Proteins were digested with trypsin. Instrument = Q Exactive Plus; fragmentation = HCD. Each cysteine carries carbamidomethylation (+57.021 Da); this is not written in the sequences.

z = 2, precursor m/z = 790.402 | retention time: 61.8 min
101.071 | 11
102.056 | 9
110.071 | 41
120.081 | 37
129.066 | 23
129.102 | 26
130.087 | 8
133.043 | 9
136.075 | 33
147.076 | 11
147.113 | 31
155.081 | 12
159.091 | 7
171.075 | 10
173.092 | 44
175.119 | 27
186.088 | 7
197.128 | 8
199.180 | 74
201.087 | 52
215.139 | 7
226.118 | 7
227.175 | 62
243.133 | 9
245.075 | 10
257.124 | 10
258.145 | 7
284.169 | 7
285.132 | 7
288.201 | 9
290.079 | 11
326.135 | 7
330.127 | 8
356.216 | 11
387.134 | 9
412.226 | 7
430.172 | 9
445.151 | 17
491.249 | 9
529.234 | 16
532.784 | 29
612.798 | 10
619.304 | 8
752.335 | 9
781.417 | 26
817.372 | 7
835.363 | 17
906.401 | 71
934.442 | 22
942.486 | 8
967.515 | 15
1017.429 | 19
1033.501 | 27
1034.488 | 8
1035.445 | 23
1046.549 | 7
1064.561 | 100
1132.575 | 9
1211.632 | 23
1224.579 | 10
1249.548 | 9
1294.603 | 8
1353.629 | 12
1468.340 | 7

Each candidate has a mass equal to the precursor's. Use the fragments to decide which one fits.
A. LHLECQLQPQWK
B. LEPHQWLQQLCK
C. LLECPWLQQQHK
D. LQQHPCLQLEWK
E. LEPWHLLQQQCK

LLECPWLQQQHK, candidate C. Matched b and y ions by option: 1 for A, 2 for B, 12 for C, 1 for D and 2 for E.

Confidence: fairly high
Peak labels:
1064.561  y8
199.180  a2
227.175  b2
110.071  immonium H
147.113  y1
532.784  y8++
781.417  y6
129.102  y1-H2O
967.515  y7
1353.629  y10
356.216  b3
101.071  immonium Q
1224.579  y9
612.798  y9++
102.056  immonium E
133.043  immonium C(cam)
387.134  int(ECP)
130.087  y1-NH3
284.169  y2
159.091  immonium W
412.226  y3